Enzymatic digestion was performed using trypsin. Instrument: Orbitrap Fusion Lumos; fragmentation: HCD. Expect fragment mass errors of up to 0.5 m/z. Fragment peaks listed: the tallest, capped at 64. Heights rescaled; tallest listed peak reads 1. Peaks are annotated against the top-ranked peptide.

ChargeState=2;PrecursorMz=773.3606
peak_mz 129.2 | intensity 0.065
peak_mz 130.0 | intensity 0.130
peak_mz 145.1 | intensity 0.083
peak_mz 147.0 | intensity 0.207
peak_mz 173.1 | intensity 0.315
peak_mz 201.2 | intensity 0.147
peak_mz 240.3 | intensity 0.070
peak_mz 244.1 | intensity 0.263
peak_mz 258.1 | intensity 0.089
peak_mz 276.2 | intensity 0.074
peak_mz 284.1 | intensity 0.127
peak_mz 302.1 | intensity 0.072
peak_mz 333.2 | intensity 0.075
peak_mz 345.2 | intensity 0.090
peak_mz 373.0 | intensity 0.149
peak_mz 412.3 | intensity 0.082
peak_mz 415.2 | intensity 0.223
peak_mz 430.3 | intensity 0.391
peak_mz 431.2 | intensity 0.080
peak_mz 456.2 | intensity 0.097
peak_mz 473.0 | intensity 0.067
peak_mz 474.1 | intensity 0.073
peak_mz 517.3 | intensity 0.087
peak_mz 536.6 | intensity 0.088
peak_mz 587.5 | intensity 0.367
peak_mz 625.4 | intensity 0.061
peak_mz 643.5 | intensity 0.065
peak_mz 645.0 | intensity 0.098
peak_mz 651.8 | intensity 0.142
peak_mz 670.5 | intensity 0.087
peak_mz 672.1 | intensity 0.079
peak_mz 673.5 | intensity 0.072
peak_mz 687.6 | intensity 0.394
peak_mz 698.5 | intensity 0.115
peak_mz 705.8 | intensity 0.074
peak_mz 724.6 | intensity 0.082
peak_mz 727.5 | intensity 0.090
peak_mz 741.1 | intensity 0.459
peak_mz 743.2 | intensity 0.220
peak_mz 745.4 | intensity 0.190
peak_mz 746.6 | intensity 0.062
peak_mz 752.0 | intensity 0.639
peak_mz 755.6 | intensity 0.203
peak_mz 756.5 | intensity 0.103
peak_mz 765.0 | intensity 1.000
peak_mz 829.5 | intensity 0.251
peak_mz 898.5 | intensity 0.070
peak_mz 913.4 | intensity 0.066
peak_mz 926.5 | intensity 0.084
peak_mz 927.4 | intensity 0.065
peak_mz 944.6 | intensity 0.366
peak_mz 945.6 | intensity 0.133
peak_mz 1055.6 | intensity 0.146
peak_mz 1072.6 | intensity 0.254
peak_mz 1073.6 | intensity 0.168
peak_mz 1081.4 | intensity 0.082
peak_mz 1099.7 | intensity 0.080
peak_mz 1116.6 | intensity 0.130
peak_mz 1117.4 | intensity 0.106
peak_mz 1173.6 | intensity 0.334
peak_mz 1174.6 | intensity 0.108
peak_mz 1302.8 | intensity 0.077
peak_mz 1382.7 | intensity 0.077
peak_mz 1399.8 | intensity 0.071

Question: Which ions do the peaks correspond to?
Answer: 129.2 y1-H2O+ | 130.0 y1-NH3+ | 145.1 a1+ | 147.0 y1+ | 173.1 b1+ | 244.1 b2+ | 258.1 y2-H2O+ | 276.2 y2+ | 333.2 y3+ | 345.2 a3+ | 412.3 y4-H2O+ | 415.2 y8++ | 430.3 y4+ | 431.2 y4+ M+1 | 456.2 b4-H2O+ | 473.0 y9++ | 474.1 b4+ | 517.3 y5+ | 587.5 y11++ | 651.8 y12++ | 687.6 y13++ | 829.5 y8+ | 913.4 b8-NH3+ | 926.5 y9-H2O+ | 944.6 y9+ | 945.6 y9+ M+1 | 1055.6 y10-NH3+ | 1072.6 y10+ | 1073.6 y10+ M+1 | 1116.6 b10+ | 1117.4 b10+ M+1 | 1173.6 y11+ | 1174.6 y11+ M+1 | 1302.8 y12+ | 1382.7 b13-NH3+ | 1399.8 b13+

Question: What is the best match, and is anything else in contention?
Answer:
- [Carbamyl]-EAETQDGRVSPGEK: probable

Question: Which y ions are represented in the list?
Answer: y1, y2, y3, y4, y5, y8, y9, y10, y11, y12 and y13.

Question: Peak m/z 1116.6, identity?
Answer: What appears at m/z 1116.6 is b10+, namely the first 10 residues (EAETQDGRVS), charge 1+.

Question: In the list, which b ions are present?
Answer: b1, b2, b4, b10 and b13.